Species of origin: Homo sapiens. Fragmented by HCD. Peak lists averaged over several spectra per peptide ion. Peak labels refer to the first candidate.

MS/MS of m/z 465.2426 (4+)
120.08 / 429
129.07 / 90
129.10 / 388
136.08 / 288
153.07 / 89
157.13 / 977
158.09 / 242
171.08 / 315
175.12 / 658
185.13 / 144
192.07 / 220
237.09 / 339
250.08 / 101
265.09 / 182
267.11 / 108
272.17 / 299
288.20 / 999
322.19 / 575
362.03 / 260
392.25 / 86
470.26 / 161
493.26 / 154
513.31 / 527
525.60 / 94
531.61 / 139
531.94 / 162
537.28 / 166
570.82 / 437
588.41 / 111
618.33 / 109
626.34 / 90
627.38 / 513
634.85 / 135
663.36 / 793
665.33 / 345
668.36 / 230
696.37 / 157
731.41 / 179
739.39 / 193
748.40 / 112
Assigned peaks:
mz,ion
157.13,a2
158.09,y1-NH3
175.12,y1
185.13,b2
288.20,y2
392.25,y6(2+)
513.31,y8(2+)
570.82,y9(2+)
626.34,y10-NH3(2+)
627.38,y5
634.85,y10(2+)
663.36,y11(2+)
ID: ALNSM(ox)GQDLERPLELR
Assignment confidence: 0.99
Modified residues: oxidation on M5
Monoisotopic mass: 1856.9414 Da
Matched intensity: 48%
Bond coverage: 9 of 15
Organism: Homo sapiens